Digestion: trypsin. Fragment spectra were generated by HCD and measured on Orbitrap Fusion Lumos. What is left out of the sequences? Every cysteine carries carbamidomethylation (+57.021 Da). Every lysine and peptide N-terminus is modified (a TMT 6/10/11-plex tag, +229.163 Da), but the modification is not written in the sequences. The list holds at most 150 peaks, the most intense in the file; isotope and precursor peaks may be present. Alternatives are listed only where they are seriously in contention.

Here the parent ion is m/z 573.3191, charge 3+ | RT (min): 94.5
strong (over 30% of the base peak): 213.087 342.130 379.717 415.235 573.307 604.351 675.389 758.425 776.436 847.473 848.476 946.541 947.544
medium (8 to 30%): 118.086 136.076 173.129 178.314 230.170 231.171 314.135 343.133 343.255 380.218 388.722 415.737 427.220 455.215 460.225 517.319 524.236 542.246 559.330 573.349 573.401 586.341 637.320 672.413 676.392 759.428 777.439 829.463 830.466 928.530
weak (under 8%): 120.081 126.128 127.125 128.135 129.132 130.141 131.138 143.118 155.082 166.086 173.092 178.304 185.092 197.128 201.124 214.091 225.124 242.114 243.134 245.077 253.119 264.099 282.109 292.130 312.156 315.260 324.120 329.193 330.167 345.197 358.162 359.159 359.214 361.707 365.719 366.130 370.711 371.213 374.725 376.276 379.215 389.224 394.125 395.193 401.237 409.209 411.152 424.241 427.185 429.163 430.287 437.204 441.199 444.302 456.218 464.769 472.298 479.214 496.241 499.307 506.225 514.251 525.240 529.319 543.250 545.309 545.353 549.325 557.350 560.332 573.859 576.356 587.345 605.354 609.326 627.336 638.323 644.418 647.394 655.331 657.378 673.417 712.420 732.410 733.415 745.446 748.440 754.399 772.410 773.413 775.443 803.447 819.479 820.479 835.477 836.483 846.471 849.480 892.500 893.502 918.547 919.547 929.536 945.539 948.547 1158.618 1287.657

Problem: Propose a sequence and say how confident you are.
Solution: LSSSATAVPDELSLV
Match confidence: firm

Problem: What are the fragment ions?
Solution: 118.086 = y1; 126.128 = reporter; 127.125 = reporter; 128.135 = reporter; 129.132 = reporter; 130.141 = reporter; 131.138 = reporter; 155.082 = int AT-H2O; 173.092 = int AT; 173.129 = int LS-CO; 185.092 = int PD-CO; 197.128 = int VP; 201.124 = int LS; 213.087 = int PD; 214.091 = int PD isotope; 225.124 = int EL-H2O; 230.170 = whole tag; 231.171 = y2; 243.134 = int EL; 245.077 = int DE; 312.156 = int VPD; 315.260 = a1; 324.120 = int PDE-H2O; 330.167 = int ELS; 342.130 = int PDE; 343.133 = int PDE isotope; 343.255 = b1; 358.162 = int DEL; 430.287 = b2; 441.199 = int VPDE; 455.215 = int PDEL; 456.218 = int PDEL isotope; 499.307 = b3-H2O; 517.319 = b3; 542.246 = int PDELS; 543.250 = int PDELS isotope; 576.356 = a4; 586.341 = b4-H2O; 587.345 = b4-H2O isotope; 604.351 = b4; 605.354 = b4 isotope; 647.394 = a5; 655.331 = int PDELSL; 657.378 = b5-H2O; 675.389 = b5; 676.392 = b5 isotope; 748.440 = a6; 754.399 = y7-H2O; 758.425 = b6-H2O; 759.428 = b6-H2O isotope; 772.410 = y7; 773.413 = y7 isotope; 776.436 = b6; 777.439 = b6 isotope; 819.479 = a7; 820.479 = a7 isotope; 829.463 = b7-H2O; 830.466 = b7-H2O isotope; 847.473 = b7; 848.476 = b7 isotope; 849.480 = b7 2nd isotope; 918.547 = a8; 919.547 = a8 isotope; 928.530 = b8-H2O; 929.536 = b8-H2O isotope; 946.541 = b8; 947.544 = b8 isotope; 948.547 = b8 2nd isotope; 1158.618 = b10; 1287.657 = b11

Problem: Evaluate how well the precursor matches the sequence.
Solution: The expected m/z is 573.3189, making the error +0.4 ppm.

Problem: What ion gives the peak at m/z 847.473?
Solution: m/z 847.473, ion b7, the first 7 residues (LSSSATA), charge 1+.